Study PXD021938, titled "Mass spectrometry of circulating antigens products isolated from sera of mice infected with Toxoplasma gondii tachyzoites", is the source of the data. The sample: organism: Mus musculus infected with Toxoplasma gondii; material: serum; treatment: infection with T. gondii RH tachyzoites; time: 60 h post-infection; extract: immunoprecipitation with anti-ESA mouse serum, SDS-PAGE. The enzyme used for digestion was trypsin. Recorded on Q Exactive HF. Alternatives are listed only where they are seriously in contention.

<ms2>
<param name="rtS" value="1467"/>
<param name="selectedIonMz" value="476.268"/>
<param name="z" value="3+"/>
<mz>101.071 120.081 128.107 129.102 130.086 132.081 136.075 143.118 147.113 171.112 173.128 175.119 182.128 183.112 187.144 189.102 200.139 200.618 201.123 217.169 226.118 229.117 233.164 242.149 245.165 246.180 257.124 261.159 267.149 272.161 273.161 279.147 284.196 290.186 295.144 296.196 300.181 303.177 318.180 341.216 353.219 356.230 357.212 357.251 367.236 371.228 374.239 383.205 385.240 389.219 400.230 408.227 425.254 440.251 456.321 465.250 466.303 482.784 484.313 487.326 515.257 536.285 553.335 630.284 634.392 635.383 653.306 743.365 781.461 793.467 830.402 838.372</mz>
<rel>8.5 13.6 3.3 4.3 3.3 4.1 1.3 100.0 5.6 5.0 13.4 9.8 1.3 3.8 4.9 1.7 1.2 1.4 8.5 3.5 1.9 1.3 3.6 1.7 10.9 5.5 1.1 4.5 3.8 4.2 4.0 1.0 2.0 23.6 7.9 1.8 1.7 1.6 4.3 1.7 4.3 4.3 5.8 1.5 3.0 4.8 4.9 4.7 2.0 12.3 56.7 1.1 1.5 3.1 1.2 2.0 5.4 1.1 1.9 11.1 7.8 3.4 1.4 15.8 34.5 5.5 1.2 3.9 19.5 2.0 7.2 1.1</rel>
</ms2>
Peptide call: VTIGLLSLDDPQR
Estimated confidence: high, 99%
Next best: nothing close
Modified residues: none; Share of listed intensity explained: 32%; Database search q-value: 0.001
Fragment annotation:
y1 175.119
y2 303.177
y3 400.230
y3^2+ 200.618
y4 515.257
y5 630.284
y6 743.365
y7 830.402
b2 201.123
b4 371.228
b5 484.313
y3-NH3 383.205
b2-H2O 183.112
b3-H2O 296.196
b4-H2O 353.219
b5-H2O 466.303
a2 173.128
a5 456.321
int. TIG 272.161
int. IGL 284.196
imm. Q 101.071